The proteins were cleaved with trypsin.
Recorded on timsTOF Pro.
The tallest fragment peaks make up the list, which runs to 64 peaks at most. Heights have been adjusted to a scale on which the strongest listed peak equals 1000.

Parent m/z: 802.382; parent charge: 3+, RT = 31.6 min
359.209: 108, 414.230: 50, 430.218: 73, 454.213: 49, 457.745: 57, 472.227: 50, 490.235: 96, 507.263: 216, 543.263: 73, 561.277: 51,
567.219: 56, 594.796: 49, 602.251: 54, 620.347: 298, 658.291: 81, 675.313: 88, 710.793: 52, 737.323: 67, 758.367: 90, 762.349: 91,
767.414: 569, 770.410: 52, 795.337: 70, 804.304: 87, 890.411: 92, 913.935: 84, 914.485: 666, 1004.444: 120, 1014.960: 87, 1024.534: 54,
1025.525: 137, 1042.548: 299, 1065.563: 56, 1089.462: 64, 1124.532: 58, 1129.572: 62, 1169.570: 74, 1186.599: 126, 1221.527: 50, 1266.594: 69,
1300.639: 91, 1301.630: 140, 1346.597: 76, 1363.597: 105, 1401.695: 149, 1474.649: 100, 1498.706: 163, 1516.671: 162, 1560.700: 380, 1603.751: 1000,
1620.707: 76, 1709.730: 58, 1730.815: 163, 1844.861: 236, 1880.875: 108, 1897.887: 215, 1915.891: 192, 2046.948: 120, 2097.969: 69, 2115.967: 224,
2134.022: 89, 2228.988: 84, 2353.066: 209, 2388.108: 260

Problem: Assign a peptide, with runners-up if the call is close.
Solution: GTLSMANSGANTNGSQFFIC[+57.0215]TVK
Confidence: very high

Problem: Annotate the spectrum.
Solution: y7++ at 457.75; b5-H2O+ at 472.23; b5+ at 490.24; y4+ at 507.26; b6-H2O+ at 543.26; b6+ at 561.28; y5+ at 620.35; b7-NH3+ at 658.29; b7+ at 675.31; y13++ at 758.37; b8+ at 762.35; y6+ at 767.41; b10+ at 890.41; y17-H2O++ at 913.94; y7+ at 914.49; b11+ at 1004.44; y19-H2O++ at 1014.96; y8-H2O+ at 1024.53; y8-NH3+ at 1025.53; y8+ at 1042.55; y9+ at 1129.57; y10-NH3+ at 1169.57; y10+ at 1186.60; y11+ at 1300.64; b15+ at 1363.60; y12+ at 1401.70; b16-NH3+ at 1474.65; y13-NH3+ at 1498.71; b17-H2O+ at 1620.71; y16+ at 1730.82; y17+ at 1844.86; b19-H2O+ at 1880.88; y18-H2O+ at 1897.89; y18+ at 1915.89; y19+ at 2046.95; y20-H2O+ at 2115.97

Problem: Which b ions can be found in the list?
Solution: b5, b6, b7, b8, b10, b11 and b15.